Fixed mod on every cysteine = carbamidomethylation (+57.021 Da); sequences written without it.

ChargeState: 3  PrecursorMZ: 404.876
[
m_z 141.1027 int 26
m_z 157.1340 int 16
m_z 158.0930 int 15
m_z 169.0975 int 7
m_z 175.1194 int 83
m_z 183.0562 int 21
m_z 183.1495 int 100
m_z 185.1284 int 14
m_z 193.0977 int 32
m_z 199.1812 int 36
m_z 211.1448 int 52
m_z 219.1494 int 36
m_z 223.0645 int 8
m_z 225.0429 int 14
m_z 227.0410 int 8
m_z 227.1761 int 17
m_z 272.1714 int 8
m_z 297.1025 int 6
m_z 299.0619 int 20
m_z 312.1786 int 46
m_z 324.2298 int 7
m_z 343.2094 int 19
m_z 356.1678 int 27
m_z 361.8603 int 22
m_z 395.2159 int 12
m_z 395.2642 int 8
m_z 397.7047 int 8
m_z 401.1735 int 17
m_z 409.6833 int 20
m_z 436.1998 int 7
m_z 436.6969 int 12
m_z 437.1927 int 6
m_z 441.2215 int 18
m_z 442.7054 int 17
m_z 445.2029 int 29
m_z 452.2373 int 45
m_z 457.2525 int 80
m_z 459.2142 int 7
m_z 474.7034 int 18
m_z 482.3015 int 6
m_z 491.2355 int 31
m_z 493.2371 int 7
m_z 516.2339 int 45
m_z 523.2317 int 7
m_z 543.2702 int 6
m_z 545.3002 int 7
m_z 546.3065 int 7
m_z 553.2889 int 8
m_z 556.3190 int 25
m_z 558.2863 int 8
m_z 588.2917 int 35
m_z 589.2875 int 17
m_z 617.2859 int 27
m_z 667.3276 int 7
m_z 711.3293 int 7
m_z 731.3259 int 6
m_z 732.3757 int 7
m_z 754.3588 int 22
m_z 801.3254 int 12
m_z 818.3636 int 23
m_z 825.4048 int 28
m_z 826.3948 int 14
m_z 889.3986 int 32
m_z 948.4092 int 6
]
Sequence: PLIASNTGM[Oxidation]HR, 99%
PTMs: oxidation on M9 | From protein: Lipopolysaccharide-responsive and beige-like anchor protein (LRBA, P50851) | Protein positions: 2573-2583 | Order not shown by the fragments: none
Identified fragments: y(1) (175.1194), y(2) (312.1786), y(3) (459.2142), y(4) (516.2339), y(5) (617.2859), y(6) (731.3259), y(7) (818.3636), y(7)^2 (409.6833), y(8) (889.3986), y(8)^2 (445.2029), y(10)^2 (558.2863), b(2) (211.1448), b(3) (324.2298), b(4) (395.2642), b(5) (482.3015), y(1)-NH3 (158.0930), y(3)-CH4SO (395.2159), y(4)-CH4SO (452.2373), y(5)-CH4SO (553.2889), y(6)-CH4SO (667.3276), y(7)-CH4SO (754.3588), y(7)-NH3 (801.3254), y(7)-NH3^2 (401.1735), y(8)-H2O^2 (436.1998), y(9)-NH3^2 (493.2371), a(2) (183.1495), IA-CO internal (157.1340), IA internal (185.1284), LI-CO internal (199.1812), LI internal (227.1761)

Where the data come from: The sample was prepared from Homo sapiens. Protein amino groups acetylated, ubiquitin removed by USP2 catalytic core, freed lysine amines chemically tagged; ubiquitinated peptides isolated by COFRADIC fractionation; LC-MS/MS on Q Exactive. Sample conditions: run type: fraction series; strain: Jurkat; material: cell lysate; extract: ubiquitinated peptides (COFRADIC enrichment); method: Q Exactive. Fragmentation technique: HCD.